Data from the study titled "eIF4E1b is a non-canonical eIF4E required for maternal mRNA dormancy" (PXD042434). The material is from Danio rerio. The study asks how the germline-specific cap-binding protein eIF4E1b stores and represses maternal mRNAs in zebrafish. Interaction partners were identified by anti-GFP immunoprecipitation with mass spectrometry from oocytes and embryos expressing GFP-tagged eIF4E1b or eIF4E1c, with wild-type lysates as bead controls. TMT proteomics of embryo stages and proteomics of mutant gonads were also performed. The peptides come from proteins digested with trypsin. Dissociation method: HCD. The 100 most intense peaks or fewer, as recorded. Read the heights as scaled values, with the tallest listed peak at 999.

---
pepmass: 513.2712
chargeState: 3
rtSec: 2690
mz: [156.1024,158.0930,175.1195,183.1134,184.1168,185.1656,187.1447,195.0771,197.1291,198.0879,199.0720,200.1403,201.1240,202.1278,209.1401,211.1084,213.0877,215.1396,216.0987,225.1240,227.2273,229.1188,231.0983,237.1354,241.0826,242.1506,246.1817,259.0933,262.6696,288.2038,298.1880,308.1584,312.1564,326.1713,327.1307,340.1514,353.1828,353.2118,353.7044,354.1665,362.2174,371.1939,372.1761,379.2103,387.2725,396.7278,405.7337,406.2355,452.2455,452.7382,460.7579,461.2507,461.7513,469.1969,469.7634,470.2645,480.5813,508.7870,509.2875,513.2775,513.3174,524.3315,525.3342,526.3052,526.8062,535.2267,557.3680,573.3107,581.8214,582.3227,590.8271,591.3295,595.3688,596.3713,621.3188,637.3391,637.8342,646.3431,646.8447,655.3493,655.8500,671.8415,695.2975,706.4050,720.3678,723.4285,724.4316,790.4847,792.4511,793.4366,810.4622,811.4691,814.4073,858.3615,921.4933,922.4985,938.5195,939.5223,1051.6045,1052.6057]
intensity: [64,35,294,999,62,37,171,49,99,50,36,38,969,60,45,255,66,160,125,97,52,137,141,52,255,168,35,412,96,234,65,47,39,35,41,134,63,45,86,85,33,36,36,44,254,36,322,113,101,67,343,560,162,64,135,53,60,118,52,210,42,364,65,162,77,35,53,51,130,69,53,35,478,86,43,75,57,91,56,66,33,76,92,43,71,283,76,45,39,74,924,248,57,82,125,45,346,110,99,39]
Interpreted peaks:
175.1195  y_1
288.2038  y_2
387.2725  y_3
524.3315  y_4
262.6696  y_4 2+
595.3688  y_5
298.1880  y_5 2+
723.4285  y_6
362.2174  y_6 2+
810.4622  y_7
405.7337  y_7 2+
938.5195  y_8
469.7634  y_8 2+
1051.6045  y_9
526.3052  y_9 2+
590.8271  y_10 2+
655.3493  y_11 2+
229.1188  b_2
158.0930  y_1-NH3
706.4050  y_6-NH3
353.7044  y_6-NH3 2+
792.4511  y_7-H2O
793.4366  y_7-NH3
396.7278  y_7-H2O 2+
921.4933  y_8-NH3
460.7579  y_8-H2O 2+
461.2507  y_8-NH3 2+
581.8214  y_10-H2O 2+
646.3431  y_11-H2O 2+
211.1084  b_2-H2O
340.1514  b_3-H2O
469.1969  b_4-H2O
201.1240  a_2
198.0879  int(QS-H2O)
209.1401  int(HV-CO)
216.0987  int(QS)
231.0983  int(EE-CO)
237.1354  int(HV)
241.0826  int(EE-H2O)
242.1506  int(LQ)
259.0933  int(EE)
353.1828  int(ELQ-H2O)
354.1665  int(EEL-H2O)
371.1939  int(ELQ)
372.1761  int(EEL)
202.1278  a_2 iso1
406.2355  y_7 2+ iso1
461.7513  y_8-NH3 2+ iso1
470.2645  y_8 2+ iso1
525.3342  y_4 iso1
526.8062  y_9 2+ iso1
582.3227  y_10-H2O 2+ iso1
591.3295  y_10 2+ iso1
596.3713  y_5 iso1
646.8447  y_11-H2O 2+ iso1
655.8500  y_11 2+ iso1
724.4316  y_6 iso1
811.4691  y_7 iso1
922.4985  y_8-NH3 iso1
939.5223  y_8 iso1
1052.6057  y_9 iso1
Likeliest peptide: EVEELQSQAHVLR
How sure: very strong
Also possible: none in contention
Theoretical neutral mass: 1536.7896 Da
Precursor error: +1.4 ppm
Explained intensity: 74%
Protein's organism: Danio rerio
Measured neutral mass: 1536.792 Da
Residues whose order the peaks leave open: E1-V2